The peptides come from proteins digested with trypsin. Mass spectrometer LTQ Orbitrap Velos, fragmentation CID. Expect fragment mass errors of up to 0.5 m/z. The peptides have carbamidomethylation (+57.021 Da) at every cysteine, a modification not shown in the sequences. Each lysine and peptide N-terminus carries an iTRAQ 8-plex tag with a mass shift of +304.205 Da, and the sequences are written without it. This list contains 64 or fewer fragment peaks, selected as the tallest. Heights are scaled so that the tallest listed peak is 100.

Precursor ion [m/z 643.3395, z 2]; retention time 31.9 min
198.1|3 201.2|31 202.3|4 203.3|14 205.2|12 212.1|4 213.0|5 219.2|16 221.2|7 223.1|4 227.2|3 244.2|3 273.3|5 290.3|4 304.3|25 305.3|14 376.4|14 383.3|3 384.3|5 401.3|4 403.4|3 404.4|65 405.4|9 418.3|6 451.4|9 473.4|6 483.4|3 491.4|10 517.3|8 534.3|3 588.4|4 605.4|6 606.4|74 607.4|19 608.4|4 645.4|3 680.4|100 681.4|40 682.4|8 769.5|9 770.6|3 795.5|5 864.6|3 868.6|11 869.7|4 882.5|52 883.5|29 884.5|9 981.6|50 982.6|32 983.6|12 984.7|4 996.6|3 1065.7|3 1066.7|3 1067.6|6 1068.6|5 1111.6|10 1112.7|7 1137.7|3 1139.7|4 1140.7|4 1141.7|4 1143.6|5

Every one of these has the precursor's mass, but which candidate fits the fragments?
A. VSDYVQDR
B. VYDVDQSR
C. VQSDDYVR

Option A. Matched b and y ions by option: 13 for A, 4 for B and 3 for C.

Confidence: 0.99
Fragment ions: 273.3 -> y2-NH3, 290.3 -> y2, 376.4 -> a1, 401.3 -> y3-NH3, 404.4 -> b1, 405.4 -> b1 isotope, 418.3 -> y3, 473.4 -> b2-H2O, 491.4 -> b2, 517.3 -> y4, 588.4 -> b3-H2O, 606.4 -> b3, 607.4 -> b3 isotope, 680.4 -> y5, 681.4 -> y5 isotope, 769.5 -> b4, 770.6 -> b4 isotope, 795.5 -> y6, 868.6 -> b5, 869.7 -> b5 isotope, 882.5 -> y7, 883.5 -> y7 isotope, 996.6 -> b6, 1111.6 -> b7, 1112.7 -> b7 isotope